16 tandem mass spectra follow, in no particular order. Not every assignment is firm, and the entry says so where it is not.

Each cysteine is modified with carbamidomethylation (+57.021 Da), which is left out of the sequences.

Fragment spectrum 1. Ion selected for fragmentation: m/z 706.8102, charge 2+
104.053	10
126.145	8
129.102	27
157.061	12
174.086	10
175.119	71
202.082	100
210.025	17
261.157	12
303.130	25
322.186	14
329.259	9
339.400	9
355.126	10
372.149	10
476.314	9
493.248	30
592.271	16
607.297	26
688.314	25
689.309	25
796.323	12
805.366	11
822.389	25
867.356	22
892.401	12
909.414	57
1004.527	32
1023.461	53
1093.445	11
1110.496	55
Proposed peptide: SNTSNSNTNGNFR (99%)
Ions assigned:
104.053	10	none
126.145	8	none
129.102	27	none
157.061	12	none
174.086	10	a2
175.119	71	y1
202.082	100	b2
210.025	17	none
261.157	12	none
303.130	25	b3
322.186	14	y2
329.259	9	none
339.400	9	none
355.126	10	none
372.149	10	b4-H2O
476.314	9	none
493.248	30	y4
592.271	16	none
607.297	26	y5
688.314	25	none
689.309	25	none
796.323	12	none
805.366	11	y7-NH3
822.389	25	y7
867.356	22	none
892.401	12	y8-NH3
909.414	57	y8
1004.527	32	none
1023.461	53	y9
1093.445	11	y10-NH3
1110.496	55	y10

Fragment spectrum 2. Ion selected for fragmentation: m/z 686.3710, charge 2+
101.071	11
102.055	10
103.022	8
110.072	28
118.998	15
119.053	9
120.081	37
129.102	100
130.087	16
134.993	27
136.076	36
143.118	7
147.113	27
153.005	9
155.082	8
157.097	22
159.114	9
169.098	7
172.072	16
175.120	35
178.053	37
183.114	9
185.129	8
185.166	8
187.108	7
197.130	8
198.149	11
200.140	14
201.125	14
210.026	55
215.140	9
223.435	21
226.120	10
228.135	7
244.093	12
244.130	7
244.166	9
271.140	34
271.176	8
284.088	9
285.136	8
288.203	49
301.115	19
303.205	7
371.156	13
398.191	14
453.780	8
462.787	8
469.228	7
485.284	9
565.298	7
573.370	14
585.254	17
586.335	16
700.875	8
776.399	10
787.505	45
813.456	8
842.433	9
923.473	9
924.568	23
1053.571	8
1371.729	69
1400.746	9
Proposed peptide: GNEFHTILATLR (99%)
Ions assigned:
101.071	11	none
102.055	10	immonium E
103.022	8	none
110.072	28	immonium H
118.998	15	none
119.053	9	none
120.081	37	immonium F
129.102	100	none
130.087	16	none
134.993	27	none
136.076	36	none
143.118	7	none
147.113	27	none
153.005	9	none
155.082	8	none
157.097	22	none
159.114	9	none
169.098	7	none
172.072	16	b2
175.120	35	y1
178.053	37	none
183.114	9	none
185.129	8	none
185.166	8	none
187.108	7	none
197.130	8	none
198.149	11	none
200.140	14	none
201.125	14	none
210.026	55	none
215.140	9	none
223.435	21	none
226.120	10	none
228.135	7	none
244.093	12	none
244.130	7	none
244.166	9	none
271.140	34	none
271.176	8	y2-NH3
284.088	9	b3-NH3
285.136	8	none
288.203	49	y2
301.115	19	b3
303.205	7	none
371.156	13	none
398.191	14	none
453.780	8	y8-H2O 2+
462.787	8	y8 2+
469.228	7	none
485.284	9	none
565.298	7	none
573.370	14	y5
585.254	17	none
586.335	16	none
700.875	8	none
776.399	10	none
787.505	45	y7
813.456	8	none
842.433	9	none
923.473	9	none
924.568	23	y8
1053.571	8	none
1371.729	69	none
1400.746	9	none

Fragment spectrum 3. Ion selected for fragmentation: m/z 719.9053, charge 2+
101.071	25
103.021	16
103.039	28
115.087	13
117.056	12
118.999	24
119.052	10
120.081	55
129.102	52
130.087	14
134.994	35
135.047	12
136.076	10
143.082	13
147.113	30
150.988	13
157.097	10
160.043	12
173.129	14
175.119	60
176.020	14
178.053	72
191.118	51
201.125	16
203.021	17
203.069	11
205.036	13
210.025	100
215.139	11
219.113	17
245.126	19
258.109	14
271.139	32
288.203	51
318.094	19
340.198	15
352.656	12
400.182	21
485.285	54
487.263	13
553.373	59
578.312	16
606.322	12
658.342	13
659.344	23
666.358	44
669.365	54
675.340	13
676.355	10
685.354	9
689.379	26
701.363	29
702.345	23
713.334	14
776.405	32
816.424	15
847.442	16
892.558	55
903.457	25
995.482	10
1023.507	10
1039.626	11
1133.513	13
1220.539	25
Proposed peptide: AAQEFPNKPPLVK (99%)
Ions assigned:
101.071	25	immonium Q
103.021	16	none
103.039	28	none
115.087	13	a2
117.056	12	none
118.999	24	none
119.052	10	none
120.081	55	immonium F
129.102	52	y1-H2O
130.087	14	y1-NH3
134.994	35	none
135.047	12	none
136.076	10	none
143.082	13	b2
147.113	30	y1
150.988	13	none
157.097	10	none
160.043	12	none
173.129	14	none
175.119	60	none
176.020	14	none
178.053	72	none
191.118	51	none
201.125	16	none
203.021	17	none
203.069	11	none
205.036	13	none
210.025	100	none
215.139	11	none
219.113	17	none
245.126	19	none
258.109	14	none
271.139	32	b3
288.203	51	none
318.094	19	none
340.198	15	none
352.656	12	none
400.182	21	b4
485.285	54	none
487.263	13	none
553.373	59	y5
578.312	16	none
606.322	12	none
658.342	13	none
659.344	23	none
666.358	44	none
669.365	54	none
675.340	13	none
676.355	10	none
685.354	9	none
689.379	26	none
701.363	29	none
702.345	23	none
713.334	14	none
776.405	32	none
816.424	15	none
847.442	16	none
892.558	55	y8
903.457	25	none
995.482	10	none
1023.507	10	none
1039.626	11	y9
1133.513	13	none
1220.539	25	none

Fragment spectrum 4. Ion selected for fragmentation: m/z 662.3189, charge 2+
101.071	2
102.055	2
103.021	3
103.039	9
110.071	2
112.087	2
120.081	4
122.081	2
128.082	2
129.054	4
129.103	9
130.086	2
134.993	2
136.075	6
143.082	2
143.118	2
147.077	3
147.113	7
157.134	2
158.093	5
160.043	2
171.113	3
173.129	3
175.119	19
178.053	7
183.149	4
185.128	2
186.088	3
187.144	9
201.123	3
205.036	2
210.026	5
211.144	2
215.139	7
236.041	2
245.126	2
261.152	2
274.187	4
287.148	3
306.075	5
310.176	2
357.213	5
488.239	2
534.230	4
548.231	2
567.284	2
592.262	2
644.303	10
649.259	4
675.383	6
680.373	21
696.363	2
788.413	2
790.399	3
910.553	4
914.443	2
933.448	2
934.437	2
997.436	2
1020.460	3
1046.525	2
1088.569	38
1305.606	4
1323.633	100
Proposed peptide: FRDDDATLQSR (90%)
Ions assigned:
101.071	2	immonium Q
102.055	2	none
103.021	3	none
103.039	9	none
110.071	2	none
112.087	2	immonium R-NH3
120.081	4	immonium F
122.081	2	none
128.082	2	none
129.054	4	none
129.103	9	none
130.086	2	none
134.993	2	none
136.075	6	none
143.082	2	none
143.118	2	none
147.077	3	none
147.113	7	none
157.134	2	none
158.093	5	y1-NH3
160.043	2	none
171.113	3	none
173.129	3	none
175.119	19	y1
178.053	7	none
183.149	4	none
185.128	2	none
186.088	3	none
187.144	9	none
201.123	3	none
205.036	2	none
210.026	5	none
211.144	2	none
215.139	7	none
236.041	2	none
245.126	2	y2-NH3
261.152	2	none
274.187	4	none
287.148	3	b2-NH3
306.075	5	none
310.176	2	none
357.213	5	none
488.239	2	none
534.230	4	b4
548.231	2	none
567.284	2	none
592.262	2	none
644.303	10	none
649.259	4	b5
675.383	6	y6
680.373	21	none
696.363	2	none
788.413	2	none
790.399	3	y7
910.553	4	none
914.443	2	none
933.448	2	none
934.437	2	b8
997.436	2	none
1020.460	3	y9
1046.525	2	none
1088.569	38	none
1305.606	4	none
1323.633	100	p

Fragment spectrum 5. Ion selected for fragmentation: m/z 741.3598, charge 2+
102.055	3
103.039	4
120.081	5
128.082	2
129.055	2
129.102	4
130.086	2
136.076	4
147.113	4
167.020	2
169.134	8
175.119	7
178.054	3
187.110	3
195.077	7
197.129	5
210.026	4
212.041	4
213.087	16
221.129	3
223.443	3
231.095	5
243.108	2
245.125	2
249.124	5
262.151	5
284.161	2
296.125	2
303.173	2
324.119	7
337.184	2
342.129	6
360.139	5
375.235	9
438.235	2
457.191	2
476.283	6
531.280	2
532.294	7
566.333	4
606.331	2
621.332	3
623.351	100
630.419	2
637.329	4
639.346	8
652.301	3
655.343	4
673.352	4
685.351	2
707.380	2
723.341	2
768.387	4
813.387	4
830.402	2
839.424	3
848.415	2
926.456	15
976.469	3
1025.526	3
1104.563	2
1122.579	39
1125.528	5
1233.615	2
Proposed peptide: [Acetyl]-STEPVSASDKYQK (99%)
Ions assigned:
102.055	3	a1
103.039	4	none
120.081	5	none
128.082	2	none
129.055	2	none
129.102	4	y1-H2O
130.086	2	y1-NH3
136.076	4	immonium Y
147.113	4	y1
167.020	2	none
169.134	8	none
175.119	7	none
178.054	3	none
187.110	3	none
195.077	7	none
197.129	5	none
210.026	4	none
212.041	4	none
213.087	16	b2-H2O
221.129	3	none
223.443	3	none
231.095	5	b2
243.108	2	none
245.125	2	none
249.124	5	none
262.151	5	none
284.161	2	PVS internal
296.125	2	none
303.173	2	none
324.119	7	none
337.184	2	none
342.129	6	b3-H2O
360.139	5	b3
375.235	9	none
438.235	2	y3
457.191	2	b4
476.283	6	none
531.280	2	none
532.294	7	none
566.333	4	y4
606.331	2	none
621.332	3	none
623.351	100	none
630.419	2	none
637.329	4	none
639.346	8	none
652.301	3	none
655.343	4	none
673.352	4	none
685.351	2	none
707.380	2	none
723.341	2	none
768.387	4	y6
813.387	4	none
830.402	2	none
839.424	3	y7
848.415	2	none
926.456	15	y8
976.469	3	none
1025.526	3	y9
1104.563	2	y10-H2O
1122.579	39	y10
1125.528	5	none
1233.615	2	y11-H2O

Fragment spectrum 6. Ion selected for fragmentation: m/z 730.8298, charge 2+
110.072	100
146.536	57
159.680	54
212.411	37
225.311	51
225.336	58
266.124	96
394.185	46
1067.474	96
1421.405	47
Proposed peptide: YVMRCVNESM[Oxidation]R (40%) / YVM[Oxidation]RCVNESMR (20%) / something else (40%)
Positional isomers that this scan does not fully resolve.
Ions assigned (top candidate):
110.072	100	none
146.536	57	none
159.680	54	none
212.411	37	none
225.311	51	none
225.336	58	none
266.124	96	none
394.185	46	b3
1067.474	96	y8
1421.405	47	none

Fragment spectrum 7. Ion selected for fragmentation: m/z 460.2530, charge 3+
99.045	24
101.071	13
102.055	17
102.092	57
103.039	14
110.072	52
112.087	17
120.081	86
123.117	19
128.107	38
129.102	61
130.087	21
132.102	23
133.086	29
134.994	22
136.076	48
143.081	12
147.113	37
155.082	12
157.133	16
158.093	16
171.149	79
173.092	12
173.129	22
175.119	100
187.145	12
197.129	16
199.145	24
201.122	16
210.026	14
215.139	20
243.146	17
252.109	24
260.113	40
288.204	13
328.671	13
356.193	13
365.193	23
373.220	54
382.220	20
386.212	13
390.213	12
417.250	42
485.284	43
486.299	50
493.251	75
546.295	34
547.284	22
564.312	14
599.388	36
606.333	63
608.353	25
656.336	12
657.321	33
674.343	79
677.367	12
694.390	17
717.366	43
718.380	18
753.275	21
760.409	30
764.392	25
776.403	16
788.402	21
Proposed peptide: HNIQLVQEIER (99%)
Ions assigned:
99.045	24	none
101.071	13	immonium Q
102.055	17	immonium E
102.092	57	none
103.039	14	none
110.072	52	immonium H
112.087	17	immonium R-NH3
120.081	86	none
123.117	19	none
128.107	38	none
129.102	61	none
130.087	21	none
132.102	23	none
133.086	29	none
134.994	22	none
136.076	48	none
143.081	12	none
147.113	37	none
155.082	12	none
157.133	16	none
158.093	16	y1-NH3
171.149	79	none
173.092	12	none
173.129	22	none
175.119	100	y1
187.145	12	none
197.129	16	none
199.145	24	none
201.122	16	none
210.026	14	none
215.139	20	none
243.146	17	none
252.109	24	b2
260.113	40	none
288.204	13	none
328.671	13	y5-H2O 2+
356.193	13	NIQ internal
365.193	23	b3
373.220	54	none
382.220	20	none
386.212	13	none
390.213	12	none
417.250	42	y3
485.284	43	none
486.299	50	none
493.251	75	b4
546.295	34	y4
547.284	22	none
564.312	14	none
599.388	36	none
606.333	63	b5
608.353	25	none
656.336	12	y5-H2O
657.321	33	y5-NH3
674.343	79	y5
677.367	12	none
694.390	17	none
717.366	43	none
718.380	18	none
753.275	21	none
760.409	30	none
764.392	25	none
776.403	16	none
788.402	21	none

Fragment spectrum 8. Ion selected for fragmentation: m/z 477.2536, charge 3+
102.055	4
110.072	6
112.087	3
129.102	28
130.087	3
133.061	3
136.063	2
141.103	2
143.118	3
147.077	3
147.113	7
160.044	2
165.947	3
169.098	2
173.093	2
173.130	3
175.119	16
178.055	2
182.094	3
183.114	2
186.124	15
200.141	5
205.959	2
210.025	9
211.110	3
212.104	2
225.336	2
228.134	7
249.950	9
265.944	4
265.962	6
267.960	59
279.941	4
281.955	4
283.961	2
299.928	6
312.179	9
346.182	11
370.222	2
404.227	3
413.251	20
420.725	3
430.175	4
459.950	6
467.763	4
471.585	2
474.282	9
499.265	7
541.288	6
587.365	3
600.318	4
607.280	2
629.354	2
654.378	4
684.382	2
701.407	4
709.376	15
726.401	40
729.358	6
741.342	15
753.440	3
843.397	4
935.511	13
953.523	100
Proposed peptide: RVNETENLKNGR (90%)
Ions assigned:
102.055	4	immonium E
110.072	6	none
112.087	3	immonium R-NH3
129.102	28	none
130.087	3	none
133.061	3	none
136.063	2	none
141.103	2	none
143.118	3	none
147.077	3	none
147.113	7	none
160.044	2	none
165.947	3	none
169.098	2	none
173.093	2	none
173.130	3	none
175.119	16	y1
178.055	2	none
182.094	3	none
183.114	2	none
186.124	15	none
200.141	5	none
205.959	2	none
210.025	9	none
211.110	3	none
212.104	2	none
225.336	2	none
228.134	7	none
249.950	9	none
265.944	4	none
265.962	6	none
267.960	59	none
279.941	4	none
281.955	4	none
283.961	2	none
299.928	6	none
312.179	9	none
346.182	11	y3
370.222	2	b3
404.227	3	none
413.251	20	none
420.725	3	none
430.175	4	none
459.950	6	none
467.763	4	none
471.585	2	p-NH3 3+
474.282	9	y4
499.265	7	b4
541.288	6	none
587.365	3	y5
600.318	4	b5
607.280	2	none
629.354	2	none
654.378	4	none
684.382	2	y6-NH3
701.407	4	y6
709.376	15	none
726.401	40	none
729.358	6	b6
741.342	15	none
753.440	3	none
843.397	4	b7
935.511	13	none
953.523	100	none

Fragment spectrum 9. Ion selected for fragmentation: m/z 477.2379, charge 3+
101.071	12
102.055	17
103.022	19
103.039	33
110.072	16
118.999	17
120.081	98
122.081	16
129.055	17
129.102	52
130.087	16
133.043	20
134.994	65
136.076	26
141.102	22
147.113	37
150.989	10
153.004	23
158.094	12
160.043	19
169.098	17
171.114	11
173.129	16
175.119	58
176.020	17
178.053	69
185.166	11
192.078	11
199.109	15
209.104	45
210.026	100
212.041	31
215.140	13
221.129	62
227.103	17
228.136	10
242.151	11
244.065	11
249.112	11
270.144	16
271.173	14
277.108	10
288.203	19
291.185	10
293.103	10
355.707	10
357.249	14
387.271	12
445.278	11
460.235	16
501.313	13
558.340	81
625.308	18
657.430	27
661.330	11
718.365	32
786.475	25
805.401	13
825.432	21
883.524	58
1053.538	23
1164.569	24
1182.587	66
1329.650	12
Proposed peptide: AHPTAFSCGNVIR (99%)
Ions assigned:
101.071	12	none
102.055	17	none
103.022	19	none
103.039	33	none
110.072	16	immonium H
118.999	17	none
120.081	98	immonium F
122.081	16	none
129.055	17	none
129.102	52	none
130.087	16	none
133.043	20	immonium C(cam)
134.994	65	none
136.076	26	none
141.102	22	none
147.113	37	none
150.989	10	none
153.004	23	none
158.094	12	y1-NH3
160.043	19	none
169.098	17	none
171.114	11	none
173.129	16	none
175.119	58	y1
176.020	17	none
178.053	69	none
185.166	11	none
192.078	11	none
199.109	15	none
209.104	45	b2
210.026	100	none
212.041	31	none
215.140	13	none
221.129	62	none
227.103	17	none
228.136	10	none
242.151	11	none
244.065	11	none
249.112	11	none
270.144	16	PTA internal
271.173	14	y2-NH3
277.108	10	none
288.203	19	y2
291.185	10	none
293.103	10	none
355.707	10	none
357.249	14	none
387.271	12	y3
445.278	11	none
460.235	16	b5-H2O
501.313	13	y4
558.340	81	y5
625.308	18	b6
657.430	27	none
661.330	11	none
718.365	32	y6
786.475	25	none
805.401	13	y7
825.432	21	none
883.524	58	none
1053.538	23	none
1164.569	24	none
1182.587	66	none
1329.650	12	none

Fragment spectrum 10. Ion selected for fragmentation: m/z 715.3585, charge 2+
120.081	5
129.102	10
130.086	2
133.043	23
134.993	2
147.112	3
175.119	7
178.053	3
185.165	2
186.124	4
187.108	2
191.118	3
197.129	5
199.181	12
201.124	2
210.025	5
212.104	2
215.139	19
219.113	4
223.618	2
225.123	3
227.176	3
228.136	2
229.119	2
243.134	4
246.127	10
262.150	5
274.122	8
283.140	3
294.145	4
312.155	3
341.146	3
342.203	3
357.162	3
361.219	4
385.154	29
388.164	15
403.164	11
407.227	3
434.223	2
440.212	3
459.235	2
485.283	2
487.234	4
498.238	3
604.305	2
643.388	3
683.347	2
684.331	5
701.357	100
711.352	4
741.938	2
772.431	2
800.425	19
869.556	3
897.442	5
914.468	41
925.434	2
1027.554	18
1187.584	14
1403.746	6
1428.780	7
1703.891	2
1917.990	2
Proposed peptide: EICLNVPNEVSR (99%)
Ions assigned:
120.081	5	none
129.102	10	none
130.086	2	none
133.043	23	immonium C(cam)
134.993	2	none
147.112	3	none
175.119	7	y1
178.053	3	none
185.165	2	none
186.124	4	none
187.108	2	VS internal
191.118	3	none
197.129	5	VP internal
199.181	12	none
201.124	2	EV-CO internal
210.025	5	none
212.104	2	PN internal
215.139	19	a2
219.113	4	none
223.618	2	none
225.123	3	b2-H2O
227.176	3	none
228.136	2	LN internal
229.119	2	EV internal
243.134	4	b2
246.127	10	IC-CO internal
262.150	5	y2
274.122	8	IC internal
283.140	3	none
294.145	4	none
312.155	3	none
341.146	3	PNE internal
342.203	3	none
357.162	3	none
361.219	4	y3
385.154	29	b3-H2O
388.164	15	CLN internal
403.164	11	b3
407.227	3	none
434.223	2	none
440.212	3	VPNE internal
459.235	2	none
485.283	2	none
487.234	4	CLNV internal
498.238	3	b4-H2O
604.305	2	y5
643.388	3	none
683.347	2	y6-H2O
684.331	5	y6-NH3
701.357	100	y6
711.352	4	b6-H2O
741.938	2	none
772.431	2	none
800.425	19	y7
869.556	3	none
897.442	5	y8-NH3
914.468	41	y8
925.434	2	none
1027.554	18	y9
1187.584	14	y10
1403.746	6	none
1428.780	7	none
1703.891	2	none
1917.990	2	none

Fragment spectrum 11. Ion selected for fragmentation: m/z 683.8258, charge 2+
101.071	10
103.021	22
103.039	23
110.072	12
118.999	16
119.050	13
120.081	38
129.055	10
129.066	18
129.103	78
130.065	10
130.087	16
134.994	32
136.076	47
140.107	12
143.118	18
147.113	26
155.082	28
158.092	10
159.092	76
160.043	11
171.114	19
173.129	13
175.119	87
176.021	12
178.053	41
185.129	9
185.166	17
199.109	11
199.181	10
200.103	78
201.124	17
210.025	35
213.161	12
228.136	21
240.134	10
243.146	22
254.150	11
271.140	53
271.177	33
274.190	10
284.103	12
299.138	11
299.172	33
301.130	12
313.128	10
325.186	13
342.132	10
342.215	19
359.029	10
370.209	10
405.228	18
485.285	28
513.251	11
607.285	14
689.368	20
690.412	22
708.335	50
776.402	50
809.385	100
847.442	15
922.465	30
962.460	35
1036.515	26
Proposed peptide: GSWNLTTSDMVR (99%)
Ions assigned:
101.071	10	none
103.021	22	none
103.039	23	none
110.072	12	none
118.999	16	none
119.050	13	none
120.081	38	none
129.055	10	none
129.066	18	none
129.103	78	none
130.065	10	none
130.087	16	none
134.994	32	none
136.076	47	none
140.107	12	none
143.118	18	none
147.113	26	none
155.082	28	none
158.092	10	y1-NH3
159.092	76	immonium W
160.043	11	none
171.114	19	none
173.129	13	none
175.119	87	y1
176.021	12	none
178.053	41	none
185.129	9	none
185.166	17	none
199.109	11	none
199.181	10	none
200.103	78	none
201.124	17	none
210.025	35	none
213.161	12	none
228.136	21	none
240.134	10	none
243.146	22	none
254.150	11	none
271.140	53	none
271.177	33	none
274.190	10	y2
284.103	12	none
299.138	11	none
299.172	33	none
301.130	12	none
313.128	10	b3-H2O
325.186	13	none
342.132	10	none
342.215	19	none
359.029	10	none
370.209	10	none
405.228	18	y3
485.285	28	none
513.251	11	none
607.285	14	y5
689.368	20	none
690.412	22	none
708.335	50	y6
776.402	50	none
809.385	100	y7
847.442	15	none
922.465	30	y8
962.460	35	none
1036.515	26	y9

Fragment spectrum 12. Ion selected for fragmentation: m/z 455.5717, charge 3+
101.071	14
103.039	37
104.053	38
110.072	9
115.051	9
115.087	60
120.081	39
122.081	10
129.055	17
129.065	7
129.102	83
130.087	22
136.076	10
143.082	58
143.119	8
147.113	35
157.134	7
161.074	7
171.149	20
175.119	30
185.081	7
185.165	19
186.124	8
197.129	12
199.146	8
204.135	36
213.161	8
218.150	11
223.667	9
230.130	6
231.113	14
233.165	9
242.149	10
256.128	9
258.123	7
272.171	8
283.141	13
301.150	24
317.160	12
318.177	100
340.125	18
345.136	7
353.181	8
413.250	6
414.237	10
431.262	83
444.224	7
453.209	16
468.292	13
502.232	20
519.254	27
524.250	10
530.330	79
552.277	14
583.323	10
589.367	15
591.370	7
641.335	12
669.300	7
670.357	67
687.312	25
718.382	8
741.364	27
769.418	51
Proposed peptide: QFKDQGMVINGK (99%)
Ions assigned:
101.071	14	a1
103.039	37	none
104.053	38	immonium M
110.072	9	none
115.051	9	none
115.087	60	none
120.081	39	immonium F
122.081	10	none
129.055	17	none
129.065	7	none
129.102	83	y1-H2O
130.087	22	y1-NH3
136.076	10	none
143.082	58	none
143.119	8	none
147.113	35	y1
157.134	7	none
161.074	7	none
171.149	20	none
175.119	30	none
185.081	7	none
185.165	19	VI-CO internal
186.124	8	y2-H2O
197.129	12	none
199.146	8	none
204.135	36	y2
213.161	8	VI internal
218.150	11	none
223.667	9	none
230.130	6	none
231.113	14	none
233.165	9	none
242.149	10	none
256.128	9	none
258.123	7	b2-H2O
272.171	8	none
283.141	13	none
301.150	24	y3-NH3
317.160	12	none
318.177	100	y3
340.125	18	none
345.136	7	none
353.181	8	none
413.250	6	y4-H2O
414.237	10	y4-NH3
431.262	83	y4
444.224	7	none
453.209	16	none
468.292	13	none
502.232	20	b4-NH3
519.254	27	b4
524.250	10	none
530.330	79	y5
552.277	14	none
583.323	10	none
589.367	15	none
591.370	7	none
641.335	12	none
669.300	7	none
670.357	67	none
687.312	25	b6-NH3
718.382	8	y7
741.364	27	none
769.418	51	none

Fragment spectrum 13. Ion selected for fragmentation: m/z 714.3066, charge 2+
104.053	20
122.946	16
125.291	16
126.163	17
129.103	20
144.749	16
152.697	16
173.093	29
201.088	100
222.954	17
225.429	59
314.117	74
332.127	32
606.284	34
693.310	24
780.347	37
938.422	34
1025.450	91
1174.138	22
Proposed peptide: EAMASSASSSGGSNGK (90%)
Ions assigned:
104.053	20	immonium M
122.946	16	none
125.291	16	none
126.163	17	none
129.103	20	y1-H2O
144.749	16	none
152.697	16	none
173.093	29	a2
201.088	100	b2
222.954	17	none
225.429	59	none
314.117	74	b3-H2O
332.127	32	b3
606.284	34	y7
693.310	24	y8
780.347	37	y9
938.422	34	y11
1025.450	91	y12
1174.138	22	none

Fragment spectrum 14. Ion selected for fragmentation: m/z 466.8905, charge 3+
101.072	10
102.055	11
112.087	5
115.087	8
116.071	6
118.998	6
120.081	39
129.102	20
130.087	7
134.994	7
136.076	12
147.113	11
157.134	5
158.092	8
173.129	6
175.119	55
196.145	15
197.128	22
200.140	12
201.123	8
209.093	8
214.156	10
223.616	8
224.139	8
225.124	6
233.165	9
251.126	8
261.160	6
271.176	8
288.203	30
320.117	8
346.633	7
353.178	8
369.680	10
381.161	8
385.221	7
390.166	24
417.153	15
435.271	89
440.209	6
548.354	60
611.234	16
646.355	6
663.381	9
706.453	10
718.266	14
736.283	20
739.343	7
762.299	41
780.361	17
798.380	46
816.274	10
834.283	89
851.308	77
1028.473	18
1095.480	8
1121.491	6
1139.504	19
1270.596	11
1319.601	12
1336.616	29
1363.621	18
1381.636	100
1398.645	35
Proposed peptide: DYSNQENLFLR (85%) / something else (15%)
Ions assigned:
101.072	10	immonium Q
102.055	11	immonium E
112.087	5	immonium R-NH3
115.087	8	none
116.071	6	none
118.998	6	none
120.081	39	immonium F
129.102	20	none
130.087	7	none
134.994	7	none
136.076	12	immonium Y
147.113	11	none
157.134	5	none
158.092	8	y1-NH3
173.129	6	none
175.119	55	y1
196.145	15	none
197.128	22	none
200.140	12	none
201.123	8	none
209.093	8	none
214.156	10	none
223.616	8	none
224.139	8	none
225.124	6	none
233.165	9	none
251.126	8	none
261.160	6	none
271.176	8	y2-NH3
288.203	30	y2
320.117	8	none
346.633	7	none
353.178	8	none
369.680	10	none
381.161	8	none
385.221	7	none
390.166	24	none
417.153	15	none
435.271	89	y3
440.209	6	none
548.354	60	y4
611.234	16	none
646.355	6	none
663.381	9	none
706.453	10	none
718.266	14	none
736.283	20	none
739.343	7	none
762.299	41	none
780.361	17	none
798.380	46	none
816.274	10	none
834.283	89	b7-NH3
851.308	77	b7
1028.473	18	none
1095.480	8	none
1121.491	6	none
1139.504	19	none
1270.596	11	none
1319.601	12	none
1336.616	29	none
1363.621	18	none
1381.636	100	none
1398.645	35	none

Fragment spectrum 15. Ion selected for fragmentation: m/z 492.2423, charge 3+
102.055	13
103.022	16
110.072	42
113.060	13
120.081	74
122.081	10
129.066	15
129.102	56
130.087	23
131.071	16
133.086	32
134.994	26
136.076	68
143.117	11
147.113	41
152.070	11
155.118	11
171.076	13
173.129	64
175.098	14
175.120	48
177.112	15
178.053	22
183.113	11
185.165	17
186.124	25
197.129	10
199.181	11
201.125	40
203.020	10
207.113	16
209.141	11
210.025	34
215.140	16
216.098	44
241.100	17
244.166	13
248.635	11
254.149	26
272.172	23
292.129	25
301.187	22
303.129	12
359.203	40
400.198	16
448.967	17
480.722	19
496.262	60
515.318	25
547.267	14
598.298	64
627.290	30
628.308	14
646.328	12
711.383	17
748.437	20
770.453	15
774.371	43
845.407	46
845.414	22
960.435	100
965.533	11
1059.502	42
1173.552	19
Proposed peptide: LSTNVDAFMHSPR (99%)
Ions assigned:
102.055	13	none
103.022	16	none
110.072	42	immonium H
113.060	13	none
120.081	74	immonium F
122.081	10	none
129.066	15	none
129.102	56	none
130.087	23	none
131.071	16	none
133.086	32	none
134.994	26	none
136.076	68	none
143.117	11	none
147.113	41	none
152.070	11	none
155.118	11	none
171.076	13	none
173.129	64	a2
175.098	14	none
175.120	48	y1
177.112	15	none
178.053	22	none
183.113	11	b2-H2O
185.165	17	none
186.124	25	none
197.129	10	none
199.181	11	none
201.125	40	b2
203.020	10	none
207.113	16	none
209.141	11	none
210.025	34	none
215.140	16	none
216.098	44	TN internal
241.100	17	none
244.166	13	none
248.635	11	y4 2+
254.149	26	none
272.172	23	y2
292.129	25	none
301.187	22	none
303.129	12	STN internal
359.203	40	y3
400.198	16	none
448.967	17	none
480.722	19	y8 2+
496.262	60	y4
515.318	25	none
547.267	14	none
598.298	64	none
627.290	30	none
628.308	14	none
646.328	12	none
711.383	17	none
748.437	20	none
770.453	15	none
774.371	43	y6
845.407	46	y7
845.414	22	none
960.435	100	y8
965.533	11	none
1059.502	42	y9
1173.552	19	y10

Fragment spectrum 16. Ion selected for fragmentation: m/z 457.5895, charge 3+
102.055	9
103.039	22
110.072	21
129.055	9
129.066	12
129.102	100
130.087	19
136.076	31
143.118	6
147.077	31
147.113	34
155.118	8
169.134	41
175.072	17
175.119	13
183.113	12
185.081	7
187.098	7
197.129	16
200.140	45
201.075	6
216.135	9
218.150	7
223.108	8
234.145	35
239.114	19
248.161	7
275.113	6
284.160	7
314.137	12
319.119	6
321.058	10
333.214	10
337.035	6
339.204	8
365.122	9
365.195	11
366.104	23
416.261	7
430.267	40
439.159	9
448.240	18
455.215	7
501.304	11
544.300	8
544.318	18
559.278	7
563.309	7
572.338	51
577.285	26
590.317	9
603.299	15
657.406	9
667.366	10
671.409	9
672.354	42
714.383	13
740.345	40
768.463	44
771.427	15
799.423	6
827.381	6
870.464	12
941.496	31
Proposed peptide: NLHTHPVAAPVSK (99%)
Ions assigned:
102.055	9	none
103.039	22	none
110.072	21	immonium H
129.055	9	none
129.066	12	none
129.102	100	y1-H2O
130.087	19	y1-NH3
136.076	31	none
143.118	6	none
147.077	31	none
147.113	34	y1
155.118	8	none
169.134	41	none
175.072	17	none
175.119	13	none
183.113	12	none
185.081	7	none
187.098	7	none
197.129	16	none
200.140	45	a2
201.075	6	none
216.135	9	y2-H2O
218.150	7	none
223.108	8	none
234.145	35	y2
239.114	19	none
248.161	7	none
275.113	6	none
284.160	7	PVS internal
314.137	12	none
319.119	6	none
321.058	10	none
333.214	10	y3
337.035	6	none
339.204	8	PVAA internal
365.122	9	none
365.195	11	b3
366.104	23	none
416.261	7	none
430.267	40	y4
439.159	9	none
448.240	18	none
455.215	7	none
501.304	11	y5
544.300	8	none
544.318	18	none
559.278	7	none
563.309	7	y11-H2O 2+
572.338	51	y6
577.285	26	none
590.317	9	none
603.299	15	b5
657.406	9	none
667.366	10	none
671.409	9	y7
672.354	42	none
714.383	13	none
740.345	40	none
768.463	44	y8
771.427	15	a7
799.423	6	b7
827.381	6	none
870.464	12	b8
941.496	31	b9

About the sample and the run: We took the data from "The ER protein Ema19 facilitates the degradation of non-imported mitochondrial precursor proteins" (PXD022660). Organisms in this study: Chlamydomonas reinhardtii and Saccharomyces cerevisiae. The peptides come from proteins digested with trypsin. Recorded on Q Exactive HF. Fragments with a clear isotope pattern were recalculated as singly charged ions.